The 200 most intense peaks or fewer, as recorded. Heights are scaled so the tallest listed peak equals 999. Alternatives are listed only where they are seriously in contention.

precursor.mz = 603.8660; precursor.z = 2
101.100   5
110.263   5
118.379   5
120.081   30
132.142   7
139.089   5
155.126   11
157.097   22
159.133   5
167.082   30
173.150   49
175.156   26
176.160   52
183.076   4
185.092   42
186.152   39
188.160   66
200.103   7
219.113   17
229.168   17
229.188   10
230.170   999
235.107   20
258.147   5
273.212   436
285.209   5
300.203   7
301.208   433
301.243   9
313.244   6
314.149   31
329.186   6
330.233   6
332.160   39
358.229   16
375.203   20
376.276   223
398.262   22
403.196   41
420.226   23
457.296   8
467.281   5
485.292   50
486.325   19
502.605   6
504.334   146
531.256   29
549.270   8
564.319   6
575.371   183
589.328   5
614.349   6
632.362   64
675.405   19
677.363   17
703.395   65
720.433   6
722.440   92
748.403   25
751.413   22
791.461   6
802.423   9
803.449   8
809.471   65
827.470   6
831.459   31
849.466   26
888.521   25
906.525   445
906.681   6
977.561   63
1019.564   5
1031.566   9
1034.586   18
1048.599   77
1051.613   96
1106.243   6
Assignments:
tag ion	230.170
y6	906.525
a1	273.212
b1	301.208
y1	376.276
y3	575.371
y2	504.334
y4	722.440
b5	703.395
y5	809.471
b4	632.362
b3	485.292
int PS	185.092
int PSFA	403.196
int PSF	332.160
b6	831.459
int PSF-H2O	314.149
int PS-H2O	167.082
F immonium	120.081
int PSFAQ	531.256
y6-H2O	888.521
int PS-CO	157.097
b2	398.262
int SF	235.107
a5	675.405
y2-H2O	486.325
int FA	219.113
a3	457.296
int AQ	200.103
b4-H2O	614.349
y5-H2O	791.461
b3-H2O	467.281
Candidate: (+229.16)-APSFAQK(+229.16) - 0.99
Elemental formula: C50[13C]8H93N11[15N]2O14; Intensity explained: 81%; Cleavages seen: 6 of 6; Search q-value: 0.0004; Species: Homo sapiens; Precursor neutral mass: 1205.717 Da; Order not shown by the fragments: none

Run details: Species of origin: Homo sapiens. Conditions of this sample: material: lysate mix of HEK293, K-562, HepG2 cells and placenta; method: kinobeads pull-down, TMT labelled. Proteins were cut into peptides with trypsin.